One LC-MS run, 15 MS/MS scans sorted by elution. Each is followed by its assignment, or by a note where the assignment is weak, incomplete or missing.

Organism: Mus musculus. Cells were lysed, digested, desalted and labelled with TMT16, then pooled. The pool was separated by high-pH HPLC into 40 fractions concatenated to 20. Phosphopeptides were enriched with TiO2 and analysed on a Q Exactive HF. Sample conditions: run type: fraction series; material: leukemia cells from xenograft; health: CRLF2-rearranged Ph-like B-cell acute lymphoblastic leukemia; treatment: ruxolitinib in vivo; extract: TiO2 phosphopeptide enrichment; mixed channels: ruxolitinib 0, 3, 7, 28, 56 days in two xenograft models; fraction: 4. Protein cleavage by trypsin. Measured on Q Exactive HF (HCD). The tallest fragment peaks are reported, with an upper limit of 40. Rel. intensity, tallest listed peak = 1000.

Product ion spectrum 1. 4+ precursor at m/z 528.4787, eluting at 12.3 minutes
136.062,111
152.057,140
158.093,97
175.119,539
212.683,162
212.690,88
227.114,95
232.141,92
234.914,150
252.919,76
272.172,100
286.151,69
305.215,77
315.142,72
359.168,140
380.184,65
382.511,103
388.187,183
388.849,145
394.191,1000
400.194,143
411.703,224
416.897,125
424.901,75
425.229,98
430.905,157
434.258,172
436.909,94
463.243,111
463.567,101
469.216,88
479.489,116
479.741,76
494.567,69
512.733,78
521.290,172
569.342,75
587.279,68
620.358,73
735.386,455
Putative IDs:
1. [TMTpro]-ESVDSRDS[Phospho]SHS[Phospho]RER, 20%
2. [TMTpro]-ESVDSRDS[Phospho]S[Phospho]HSRER, 20%
3. [TMTpro]-ESVDSRDSS[Phospho]HS[Phospho]RER, 20%
4. [TMTpro]-ESVDS[Phospho]RDSSHS[Phospho]RER, 10%
The doubt is over which residue is modified.
Peaks accounted for (top candidate):
| m/z | ion |
|---|---|
| 175.119 | y1 |
| 434.258 | b1 |
| 521.290 | b2 |
| 620.358 | b3 |
| 735.386 | b4 |
| 158.093 | y1-NH3 |
| 286.151 | y2-H2O |
| 359.168 | internal-DSR |
| 305.215 | cleaved tag |

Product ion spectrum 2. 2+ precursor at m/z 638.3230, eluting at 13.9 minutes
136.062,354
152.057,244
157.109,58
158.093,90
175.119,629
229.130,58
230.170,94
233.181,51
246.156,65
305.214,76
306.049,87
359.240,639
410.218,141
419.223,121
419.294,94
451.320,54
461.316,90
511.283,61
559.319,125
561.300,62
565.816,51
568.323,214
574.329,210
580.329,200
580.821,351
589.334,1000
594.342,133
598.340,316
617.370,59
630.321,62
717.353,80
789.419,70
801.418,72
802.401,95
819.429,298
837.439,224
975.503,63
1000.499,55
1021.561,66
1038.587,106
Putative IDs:
1. [TMTpro]-RSS[Phospho]SDIAR, 45%
2. [TMTpro]-RSS[Phospho]SDLAR, 45%
3. [TMTpro]-RS[Phospho]SSDIAR, 5%
Peaks accounted for (top candidate):
| m/z | ion |
|---|---|
| 175.119 | y1 |
| 246.156 | y2 |
| 359.240 | y3 |
| 561.300 | y5 |
| 461.316 | b1 |
| 157.109 | y1-H2O |
| 158.093 | y1-NH3 |
| 229.130 | y2-NH3 |
| 630.321 | y6-H3PO4 |
| 717.353 | y7-H3PO4 |
| 617.370 | b3-H3PO4 |
| 819.429 | b5-H3PO4 |
| 410.218 | b5-H3PO4^2 |
| 589.334 | precursor-H3PO4^2 |
| 305.214 | cleaved tag |

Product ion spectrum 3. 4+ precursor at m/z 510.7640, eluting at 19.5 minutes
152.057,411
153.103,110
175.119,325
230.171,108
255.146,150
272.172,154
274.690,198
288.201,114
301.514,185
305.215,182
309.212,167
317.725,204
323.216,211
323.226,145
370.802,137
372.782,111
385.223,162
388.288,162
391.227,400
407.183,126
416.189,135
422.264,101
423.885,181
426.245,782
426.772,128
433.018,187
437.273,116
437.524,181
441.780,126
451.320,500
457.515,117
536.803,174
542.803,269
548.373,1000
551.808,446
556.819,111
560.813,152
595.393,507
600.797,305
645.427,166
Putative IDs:
1. [TMTpro]-HRPSS[Phospho]PAT[Phospho]PPPK[TMTpro], 75%
2. [TMTpro]-HRPS[Phospho]SPAT[Phospho]PPPK[TMTpro], 10%
The doubt is over which residue is modified.
Peaks accounted for (top candidate):
| m/z | ion |
|---|---|
| 451.320 | y1 |
| 548.373 | y2 |
| 274.690 | y2^2 |
| 645.427 | y3 |
| 323.216 | y3^2 |
| 426.245 | b5-H3PO4^2 |
| 600.797 | b8-H3PO4^2 |
| 305.215 | cleaved tag |

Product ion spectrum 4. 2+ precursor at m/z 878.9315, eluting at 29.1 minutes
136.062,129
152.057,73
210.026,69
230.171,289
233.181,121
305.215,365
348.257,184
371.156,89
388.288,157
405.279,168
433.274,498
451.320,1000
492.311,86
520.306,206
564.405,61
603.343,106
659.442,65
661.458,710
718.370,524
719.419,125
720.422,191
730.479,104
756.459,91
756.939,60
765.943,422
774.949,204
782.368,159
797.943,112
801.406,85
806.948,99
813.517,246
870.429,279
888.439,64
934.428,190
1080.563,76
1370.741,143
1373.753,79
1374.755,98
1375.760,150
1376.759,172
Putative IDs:
1. [TMTpro]-QSM[Oxidation]DM[Oxidation]S[Phospho]PIK[TMTpro], 99%
Calculated monoisotopic mass: 1755.8434 Da
Precursor mass error: +2.9 ppm
Intensity explained: 50%
Peaks accounted for:
| m/z | ion |
|---|---|
| 451.320 | y1 |
| 564.405 | y2 |
| 661.458 | y3 |
| 433.274 | b1 |
| 520.306 | b2 |
| 782.368 | b4 |
| 730.479 | y4-H3PO4 |
| 603.343 | b3-CH4SO |
| 718.370 | b4-CH4SO |
| 405.279 | a1 |
| 492.311 | a2 |
| 305.215 | cleaved tag |

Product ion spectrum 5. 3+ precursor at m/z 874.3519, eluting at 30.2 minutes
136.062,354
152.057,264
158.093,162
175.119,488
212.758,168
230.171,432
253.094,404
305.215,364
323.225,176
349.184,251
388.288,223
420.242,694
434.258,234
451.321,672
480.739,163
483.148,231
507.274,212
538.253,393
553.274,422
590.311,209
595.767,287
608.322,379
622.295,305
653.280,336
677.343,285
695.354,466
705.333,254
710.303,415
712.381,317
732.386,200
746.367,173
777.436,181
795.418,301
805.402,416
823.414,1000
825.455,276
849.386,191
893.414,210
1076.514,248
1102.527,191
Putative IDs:
1. [TMTpro]-DSTSQHDDDNIS[Phospho]TTS[Phospho]GFSSR, 40%
2. [TMTpro]-DSTSQHDDDNIST[Phospho]TS[Phospho]GFSSR, 25%
3. [TMTpro]-DSTSQHDDDNISTT[Phospho]S[Phospho]GFSSR, 20%
The doubt is over which residue is modified.
Peaks accounted for (top candidate):
| m/z | ion |
|---|---|
| 175.119 | y1 |
| 349.184 | y3 |
| 553.274 | y5 |
| 420.242 | b1 |
| 507.274 | b2 |
| 608.322 | b3 |
| 695.354 | b4 |
| 823.414 | b5 |
| 480.739 | b6^2 |
| 538.253 | b7^2 |
| 595.767 | b8^2 |
| 653.280 | b9^2 |
| 710.303 | b10^2 |
| 158.093 | y1-NH3 |
| 622.295 | y6-H3PO4 |
| 590.311 | b3-H2O |
| 677.343 | b4-H2O |
| 805.402 | b5-H2O |
| 795.418 | a5 |
| 253.094 | internal-HD |
| 483.148 | internal-HDDD |
| 305.215 | cleaved tag |

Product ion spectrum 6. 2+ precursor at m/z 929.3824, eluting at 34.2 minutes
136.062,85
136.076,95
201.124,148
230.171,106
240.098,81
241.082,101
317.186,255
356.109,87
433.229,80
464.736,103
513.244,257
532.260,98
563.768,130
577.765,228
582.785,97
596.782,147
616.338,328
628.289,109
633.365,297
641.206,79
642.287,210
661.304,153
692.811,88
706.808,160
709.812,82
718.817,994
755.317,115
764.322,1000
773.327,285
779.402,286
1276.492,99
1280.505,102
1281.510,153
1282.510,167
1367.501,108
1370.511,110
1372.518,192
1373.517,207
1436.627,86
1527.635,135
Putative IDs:
1. [TMTpro]-GRDYC[Carbamidomethyl]S[Phospho]EEEDIT, 99%
Calculated monoisotopic mass: 1856.7460 Da
Precursor mass error: +2.3 ppm
Intensity explained: 39%
Peaks accounted for:
| m/z | ion |
|---|---|
| 633.365 | b3 |
| 616.338 | b3-NH3 |
| 779.402 | b4-NH3 |
| 513.244 | b6-H3PO4^2 |
| 577.765 | b7-H3PO4^2 |
| 642.287 | b8-H3PO4^2 |
| 706.808 | b9-H3PO4^2 |
| 1527.635 | b10-H3PO4 |
| 764.322 | b10-H3PO4^2 |
| 136.076 | imm Y |

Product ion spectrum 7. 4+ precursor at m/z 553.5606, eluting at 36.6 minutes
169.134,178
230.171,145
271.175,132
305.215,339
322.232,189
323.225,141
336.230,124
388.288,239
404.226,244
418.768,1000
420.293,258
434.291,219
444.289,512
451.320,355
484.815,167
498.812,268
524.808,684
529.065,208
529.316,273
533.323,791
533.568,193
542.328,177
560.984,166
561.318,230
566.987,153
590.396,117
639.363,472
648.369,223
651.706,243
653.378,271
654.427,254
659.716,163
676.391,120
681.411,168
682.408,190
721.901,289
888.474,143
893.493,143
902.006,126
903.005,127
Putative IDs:
1. [TMTpro]-RPLPVES[Phospho]PDTQRK[TMTpro], 99%
Calculated monoisotopic mass: 2210.2070 Da
Precursor mass error: +2.9 ppm
Intensity explained: 53%
Peaks accounted for:
| m/z | ion |
|---|---|
| 451.320 | y1 |
| 418.768 | y4^2 |
| 524.808 | y6^2 |
| 336.230 | b3^2 |
| 434.291 | b5^2 |
| 498.812 | b6^2 |
| 590.396 | y2-NH3 |
| 721.901 | y10-H3PO4^2 |
| 271.175 | b2-NH3^2 |
| 654.427 | b3-NH3 |
| 533.323 | b7-H3PO4^2 |
| 639.363 | b9-H3PO4^2 |
| 529.065 | precursor-H3PO4^4 |
| 305.215 | cleaved tag |
| 529.316 | precursor-H3PO4^4 M+1 |

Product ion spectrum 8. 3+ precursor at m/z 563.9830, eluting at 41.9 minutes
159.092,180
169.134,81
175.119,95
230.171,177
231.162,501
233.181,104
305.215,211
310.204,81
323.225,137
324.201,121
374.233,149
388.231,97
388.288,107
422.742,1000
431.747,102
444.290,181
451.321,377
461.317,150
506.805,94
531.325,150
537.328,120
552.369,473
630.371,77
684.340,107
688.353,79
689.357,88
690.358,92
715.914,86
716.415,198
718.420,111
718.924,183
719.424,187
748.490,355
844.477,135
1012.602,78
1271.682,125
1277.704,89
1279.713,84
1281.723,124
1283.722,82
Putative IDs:
1. [TMTpro]-RWQS[Phospho]PVTK[TMTpro], 99%
Calculated monoisotopic mass: 1688.9260 Da
Precursor mass error: +0.7 ppm
Intensity explained: 55%
Peaks accounted for:
| m/z | ion |
|---|---|
| 451.321 | y1 |
| 552.369 | y2 |
| 748.490 | y4 |
| 461.317 | b1 |
| 231.162 | b1^2 |
| 324.201 | b2^2 |
| 388.231 | b3^2 |
| 630.371 | b2-NH3 |
| 844.477 | b4-H3PO4 |
| 422.742 | b4-H3PO4^2 |
| 531.325 | precursor-H3PO4^3 |
| 159.092 | imm W |
| 305.215 | cleaved tag |

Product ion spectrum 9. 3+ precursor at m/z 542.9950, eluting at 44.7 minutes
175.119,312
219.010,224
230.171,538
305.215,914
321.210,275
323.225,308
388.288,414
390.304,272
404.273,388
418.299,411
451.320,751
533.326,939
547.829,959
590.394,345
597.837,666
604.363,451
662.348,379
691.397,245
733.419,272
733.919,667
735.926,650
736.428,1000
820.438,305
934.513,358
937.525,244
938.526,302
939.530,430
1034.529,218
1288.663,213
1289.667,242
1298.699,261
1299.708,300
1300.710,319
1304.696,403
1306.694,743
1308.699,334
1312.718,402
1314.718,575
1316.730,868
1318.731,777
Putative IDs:
1. [TMTpro]-LDASESLRK[TMTpro], 99%
Calculated monoisotopic mass: 1625.9598 Da
Precursor mass error: +2.1 ppm
Intensity explained: 32%
Peaks accounted for:
| m/z | ion |
|---|---|
| 451.320 | y1 |
| 404.273 | y4^2 |
| 547.829 | y7^2 |
| 418.299 | b1 |
| 533.326 | b2 |
| 604.363 | b3 |
| 691.397 | b4 |
| 820.438 | b5 |
| 590.394 | y2-NH3 |
| 390.304 | a1 |
| 305.215 | cleaved tag |

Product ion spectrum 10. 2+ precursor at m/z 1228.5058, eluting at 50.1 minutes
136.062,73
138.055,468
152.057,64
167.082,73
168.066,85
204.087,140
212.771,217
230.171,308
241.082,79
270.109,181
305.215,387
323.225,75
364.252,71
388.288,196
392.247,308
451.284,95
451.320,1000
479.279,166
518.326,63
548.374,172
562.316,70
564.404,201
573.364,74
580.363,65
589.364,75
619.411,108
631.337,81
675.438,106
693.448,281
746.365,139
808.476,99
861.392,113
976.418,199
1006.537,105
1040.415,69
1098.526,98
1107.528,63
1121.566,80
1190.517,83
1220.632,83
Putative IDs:
1. [TMTpro]-SSM[Oxidation]S[Phospho]DDDVDS[Phospho]EDELK[TMTpro], 95%
Calculated monoisotopic mass: 2454.9884 Da
Precursor mass error: +3.5 ppm
Intensity explained: 49%
Peaks accounted for:
| m/z | ion |
|---|---|
| 451.320 | y1 |
| 564.404 | y2 |
| 693.448 | y3 |
| 808.476 | y4 |
| 392.247 | b1 |
| 479.279 | b2 |
| 675.438 | y3-H2O |
| 1006.537 | y6-H3PO4 |
| 1121.566 | y7-H3PO4 |
| 1220.632 | y8-H3PO4 |
| 562.316 | b3-CH4SO |
| 1040.415 | b7-H3PO4 |
| 364.252 | a1 |
| 451.284 | a2 |
| 305.215 | cleaved tag |

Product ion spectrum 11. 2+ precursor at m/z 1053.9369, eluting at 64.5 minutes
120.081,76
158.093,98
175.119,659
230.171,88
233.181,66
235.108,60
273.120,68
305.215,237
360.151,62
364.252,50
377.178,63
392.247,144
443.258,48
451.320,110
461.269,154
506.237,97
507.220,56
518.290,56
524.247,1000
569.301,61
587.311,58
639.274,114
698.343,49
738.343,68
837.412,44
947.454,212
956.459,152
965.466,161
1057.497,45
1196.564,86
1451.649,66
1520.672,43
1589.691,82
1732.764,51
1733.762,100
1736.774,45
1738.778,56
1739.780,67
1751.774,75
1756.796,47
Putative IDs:
1. [TMTpro]-SS[Phospho]GS[Phospho]ETEQVVDFSDR, 55%
2. [TMTpro]-SS[Phospho]GSET[Phospho]EQVVDFSDR, 40%
The doubt is over which residue is modified.
Peaks accounted for (top candidate):
| m/z | ion |
|---|---|
| 175.119 | y1 |
| 377.178 | y3 |
| 524.247 | y4 |
| 639.274 | y5 |
| 738.343 | y6 |
| 837.412 | y7 |
| 965.466 | y8 |
| 392.247 | b1 |
| 158.093 | y1-NH3 |
| 273.120 | y2-NH3 |
| 360.151 | y3-NH3 |
| 506.237 | y4-H2O |
| 507.220 | y4-NH3 |
| 947.454 | y8-H2O |
| 461.269 | b2-H3PO4 |
| 518.290 | b3-H3PO4 |
| 364.252 | a1 |
| 235.108 | internal-FS |
| 120.081 | imm F |
| 305.215 | cleaved tag |

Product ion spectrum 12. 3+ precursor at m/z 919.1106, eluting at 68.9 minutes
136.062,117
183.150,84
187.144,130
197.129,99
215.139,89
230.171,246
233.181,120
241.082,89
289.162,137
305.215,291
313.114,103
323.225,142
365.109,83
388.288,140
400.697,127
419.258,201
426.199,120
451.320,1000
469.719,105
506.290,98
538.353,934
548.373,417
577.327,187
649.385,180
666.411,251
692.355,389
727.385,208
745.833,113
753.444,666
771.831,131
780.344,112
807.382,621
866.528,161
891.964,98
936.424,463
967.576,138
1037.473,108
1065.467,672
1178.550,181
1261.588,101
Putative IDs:
1. [TMTpro]-NSADDEELT[Phospho]NDSLTLSQSK[TMTpro], 65%
2. [TMTpro]-NSADDEELTNDS[Phospho]LTLSQSK[TMTpro], 35%
The doubt is over which residue is modified.
Peaks accounted for (top candidate):
| m/z | ion |
|---|---|
| 451.320 | y1 |
| 538.353 | y2 |
| 666.411 | y3 |
| 753.444 | y4 |
| 866.528 | y5 |
| 967.576 | y6 |
| 419.258 | b1 |
| 506.290 | b2 |
| 577.327 | b3 |
| 692.355 | b4 |
| 807.382 | b5 |
| 936.424 | b6 |
| 1065.467 | b7 |
| 1178.550 | b8 |
| 649.385 | y3-NH3 |
| 1261.588 | b9-H3PO4 |
| 1037.473 | a7 |
| 187.144 | internal-LT-CO |
| 197.129 | internal-LT-H2O |
| 215.139 | internal-LT |
| 305.215 | cleaved tag |

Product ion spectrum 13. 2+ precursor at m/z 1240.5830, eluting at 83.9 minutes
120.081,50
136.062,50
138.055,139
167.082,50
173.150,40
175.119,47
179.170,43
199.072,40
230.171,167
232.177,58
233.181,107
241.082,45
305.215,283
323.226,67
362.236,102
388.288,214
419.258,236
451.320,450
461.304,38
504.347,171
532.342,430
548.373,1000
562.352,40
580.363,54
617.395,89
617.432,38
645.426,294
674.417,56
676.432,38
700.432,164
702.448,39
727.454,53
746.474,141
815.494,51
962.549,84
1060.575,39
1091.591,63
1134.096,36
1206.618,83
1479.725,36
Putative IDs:
1. [TMTpro]-GGLLTSEEDS[Phospho]GFSTS[Phospho]PK[TMTpro], 70%
2. [TMTpro]-GGLLTSEEDSGFS[Phospho]TS[Phospho]PK[TMTpro], 15%
3. [TMTpro]-GGLLTSEEDSGFST[Phospho]S[Phospho]PK[TMTpro], 10%
The doubt is over which residue is modified.
Peaks accounted for (top candidate):
| m/z | ion |
|---|---|
| 451.320 | y1 |
| 548.373 | y2 |
| 362.236 | b1 |
| 419.258 | b2 |
| 532.342 | b3 |
| 645.426 | b4 |
| 746.474 | b5 |
| 962.549 | b7 |
| 1091.591 | b8 |
| 1206.618 | b9 |
| 617.395 | y3-H3PO4 |
| 815.494 | b6-H2O |
| 1479.725 | b12-H3PO4 |
| 504.347 | a3 |
| 617.432 | a4 |
| 120.081 | imm F |
| 305.215 | cleaved tag |

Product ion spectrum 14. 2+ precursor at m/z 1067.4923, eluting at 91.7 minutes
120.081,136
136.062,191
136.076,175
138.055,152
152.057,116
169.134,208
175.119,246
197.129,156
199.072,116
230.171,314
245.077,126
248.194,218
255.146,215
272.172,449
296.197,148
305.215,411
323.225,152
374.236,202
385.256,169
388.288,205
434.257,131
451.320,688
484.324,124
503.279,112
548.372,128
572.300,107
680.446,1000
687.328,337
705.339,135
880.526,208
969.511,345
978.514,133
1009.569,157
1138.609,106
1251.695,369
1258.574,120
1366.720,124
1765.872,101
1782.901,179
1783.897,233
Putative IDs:
1. [TMTpro]-S[Phospho]ES[Phospho]DLEEAEPVVIPR, 99%
Calculated monoisotopic mass: 2132.9605 Da
Precursor mass error: +4.5 ppm
Intensity explained: 43%
Peaks accounted for:
| m/z | ion |
|---|---|
| 175.119 | y1 |
| 272.172 | y2 |
| 385.256 | y3 |
| 484.324 | y4 |
| 680.446 | y6 |
| 880.526 | y8 |
| 1009.569 | y9 |
| 1138.609 | y10 |
| 1251.695 | y11 |
| 1366.720 | y12 |
| 255.146 | y2-NH3 |
| 503.279 | b2-H3PO4 |
| 296.197 | internal-PVV |
| 305.215 | cleaved tag |

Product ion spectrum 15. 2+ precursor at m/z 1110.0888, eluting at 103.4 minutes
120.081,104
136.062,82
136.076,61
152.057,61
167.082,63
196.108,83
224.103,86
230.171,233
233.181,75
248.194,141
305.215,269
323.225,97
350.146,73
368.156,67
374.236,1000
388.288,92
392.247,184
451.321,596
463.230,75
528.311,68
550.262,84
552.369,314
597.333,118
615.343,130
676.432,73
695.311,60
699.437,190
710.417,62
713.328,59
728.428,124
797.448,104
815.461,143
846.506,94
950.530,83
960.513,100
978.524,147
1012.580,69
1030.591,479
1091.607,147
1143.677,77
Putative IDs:
1. [TMTpro]-S[Phospho]PGSISYLPSFFTK[TMTpro], 95%
Calculated monoisotopic mass: 2218.1572 Da
Precursor mass error: +2.6 ppm
Intensity explained: 52%
Peaks accounted for:
| m/z | ion |
|---|---|
| 451.321 | y1 |
| 552.369 | y2 |
| 699.437 | y3 |
| 846.506 | y4 |
| 1030.591 | y6 |
| 1143.677 | y7 |
| 797.448 | y11^2 |
| 1012.580 | y6-H2O |
| 528.311 | b3-H3PO4 |
| 615.343 | b4-H3PO4 |
| 695.311 | b4-H2O |
| 728.428 | b5-H3PO4 |
| 815.461 | b6-H3PO4 |
| 978.524 | b7-H3PO4 |
| 1091.607 | b8-H3PO4 |
| 120.081 | imm F |
| 136.076 | imm Y |
| 305.215 | cleaved tag |